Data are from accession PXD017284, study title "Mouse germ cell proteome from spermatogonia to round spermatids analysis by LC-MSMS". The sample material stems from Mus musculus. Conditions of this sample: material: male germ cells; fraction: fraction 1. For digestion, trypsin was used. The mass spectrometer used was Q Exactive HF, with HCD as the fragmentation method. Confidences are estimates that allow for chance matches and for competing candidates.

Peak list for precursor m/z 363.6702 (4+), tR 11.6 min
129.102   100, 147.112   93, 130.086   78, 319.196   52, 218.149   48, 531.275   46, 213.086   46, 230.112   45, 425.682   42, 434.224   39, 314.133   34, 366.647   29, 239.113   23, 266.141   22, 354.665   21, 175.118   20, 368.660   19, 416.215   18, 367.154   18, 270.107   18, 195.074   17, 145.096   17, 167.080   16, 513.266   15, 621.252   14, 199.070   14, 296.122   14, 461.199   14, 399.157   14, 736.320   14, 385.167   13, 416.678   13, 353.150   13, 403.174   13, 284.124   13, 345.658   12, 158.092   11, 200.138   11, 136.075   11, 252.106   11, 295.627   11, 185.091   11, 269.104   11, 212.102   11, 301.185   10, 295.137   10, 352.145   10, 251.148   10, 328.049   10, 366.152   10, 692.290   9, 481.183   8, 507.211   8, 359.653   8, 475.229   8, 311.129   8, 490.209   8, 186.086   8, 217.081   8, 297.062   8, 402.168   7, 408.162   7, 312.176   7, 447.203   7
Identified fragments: 129.102: y_1-H2O, 130.086: y_1-NH3, 147.112: y_1, 158.092: NA-CO internal, 186.086: NA internal, 199.070: DT-H2O internal, 200.138: y_2-H2O, 212.102: b_2-H2O, 213.086: b_2-NH3, 217.081: DT internal, 218.149: y_2, 230.112: b_2, 239.113: HT internal, 252.106: HN internal, 266.141: y_5++, 269.104: MH internal, 284.124: b_7+++, 296.122: PDT-H2O internal, 301.185: y_3-H2O, 314.133: PDT internal, 319.196: y_3, 359.653: b_6-H2O++, 368.660: b_6++, 385.167: APDT internal, 416.215: y_4-H2O, 416.678: b_7-H2O++, 425.682: b_7++, 434.224: y_4, 461.199: b_8++, 481.183: b_4-NH3, 507.211: MHTH internal, 513.266: y_5-H2O, 531.275: y_5, 736.320: b_6
Matches: {"TQMHTHNAPDTAK": "99%"}
Modified residues: none
Elemental formula: C59H94N20O21S
Theoretical neutral mass: 1450.6623 Da
Precursor mass error: -7.3 ppm
Share of listed intensity explained: 71%
Protein: Nucleolus and neural progenitor protein (Nepro, Q8R2U2)
Residues: 538-550
Taxon: Mus musculus
Neutral mass: 1450.652 Da
Order not shown by the fragments: T1-Q2, M3-H6